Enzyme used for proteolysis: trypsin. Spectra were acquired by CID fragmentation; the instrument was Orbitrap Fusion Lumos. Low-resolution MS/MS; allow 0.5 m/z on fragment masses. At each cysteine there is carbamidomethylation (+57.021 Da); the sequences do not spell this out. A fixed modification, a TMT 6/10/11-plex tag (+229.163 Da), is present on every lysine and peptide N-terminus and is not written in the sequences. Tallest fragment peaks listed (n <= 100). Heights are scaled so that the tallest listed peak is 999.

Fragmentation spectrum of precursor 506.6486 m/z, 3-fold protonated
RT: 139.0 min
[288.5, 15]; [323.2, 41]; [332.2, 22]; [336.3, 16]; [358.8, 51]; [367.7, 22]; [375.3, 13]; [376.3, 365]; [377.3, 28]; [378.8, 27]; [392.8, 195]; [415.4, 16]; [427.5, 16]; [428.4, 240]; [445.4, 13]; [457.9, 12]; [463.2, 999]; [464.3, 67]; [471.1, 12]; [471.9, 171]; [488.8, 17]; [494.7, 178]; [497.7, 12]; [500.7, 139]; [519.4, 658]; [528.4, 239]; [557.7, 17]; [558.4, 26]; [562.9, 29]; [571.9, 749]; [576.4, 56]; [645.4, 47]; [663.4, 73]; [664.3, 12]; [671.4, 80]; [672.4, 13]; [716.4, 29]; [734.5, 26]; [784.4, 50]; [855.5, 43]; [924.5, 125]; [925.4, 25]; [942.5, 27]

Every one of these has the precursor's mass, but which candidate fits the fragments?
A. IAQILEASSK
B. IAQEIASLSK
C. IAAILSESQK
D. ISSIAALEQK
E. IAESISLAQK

B

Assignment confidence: almost certain
Explained peaks: 332.2 y4++, 358.8 y5-H2O++, 367.7 y5++, 376.3 y1, 377.3 y1 iso1, 392.8 b5++, 428.4 b6++, 463.2 y2, 464.3 y2 iso1, 471.9 b7++, 500.7 prec-H2O+++, 519.4 b8-H2O++, 528.4 b8++, 558.4 y3-H2O, 562.9 b9-H2O++, 571.9 b9++, 576.4 y3, 645.4 y4-H2O, 663.4 y4, 664.3 y4 iso1, 671.4 b4, 672.4 b4 iso1, 716.4 y5-H2O, 734.5 y5, 784.4 b5, 855.5 b6, 924.5 b7-H2O, 925.4 b7-H2O iso1, 942.5 b7